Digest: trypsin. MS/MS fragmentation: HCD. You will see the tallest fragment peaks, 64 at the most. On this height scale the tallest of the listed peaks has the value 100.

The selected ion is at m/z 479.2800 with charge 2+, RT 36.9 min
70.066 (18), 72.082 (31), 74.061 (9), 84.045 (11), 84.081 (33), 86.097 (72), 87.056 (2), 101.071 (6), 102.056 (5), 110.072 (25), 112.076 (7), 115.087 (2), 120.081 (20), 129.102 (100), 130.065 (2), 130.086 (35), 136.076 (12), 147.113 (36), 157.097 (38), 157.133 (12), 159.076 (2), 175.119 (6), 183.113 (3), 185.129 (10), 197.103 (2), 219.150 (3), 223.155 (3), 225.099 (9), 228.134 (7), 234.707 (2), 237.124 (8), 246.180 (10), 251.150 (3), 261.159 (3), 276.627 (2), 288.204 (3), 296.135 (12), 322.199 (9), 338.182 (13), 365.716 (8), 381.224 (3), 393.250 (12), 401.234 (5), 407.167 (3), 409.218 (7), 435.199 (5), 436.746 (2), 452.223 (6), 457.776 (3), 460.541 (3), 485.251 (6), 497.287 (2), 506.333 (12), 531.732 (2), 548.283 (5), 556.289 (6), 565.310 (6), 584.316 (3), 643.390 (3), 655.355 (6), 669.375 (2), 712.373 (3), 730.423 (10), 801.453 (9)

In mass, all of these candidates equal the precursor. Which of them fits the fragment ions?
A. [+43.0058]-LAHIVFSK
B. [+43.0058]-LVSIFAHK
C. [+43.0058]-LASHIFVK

[+43.0058]-LASHIFVK, candidate C. The b and y ion matches total 7 for A, 4 for B and 15 for C.

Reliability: 0.99
Fragment assignments: imm(V) at 72.082; imm(K-NH3) at 84.081; imm(L/I) at 86.097; imm(H) at 110.072; imm(F) at 120.081; a1 at 129.102; y1-NH3 at 130.086; y1 at 147.113; b1 at 157.097; int AS at 159.076; int SH-CO at 197.103; int HI-CO at 223.155; int SH at 225.099; b2 at 228.134; y2 at 246.180; int HI at 251.150; int IF at 261.159; int ASH at 296.135; y5^2+ at 322.199; int SHI at 338.182; y6^2+ at 365.716; y3 at 393.250; y7^2+ at 401.234; int ASHI at 409.218; b4 at 452.223; int SHIF at 485.251; int HIFV at 497.287; y4 at 506.333; b5 at 565.310; y5 at 643.390; b6 at 712.373; y6 at 730.423; y7 at 801.453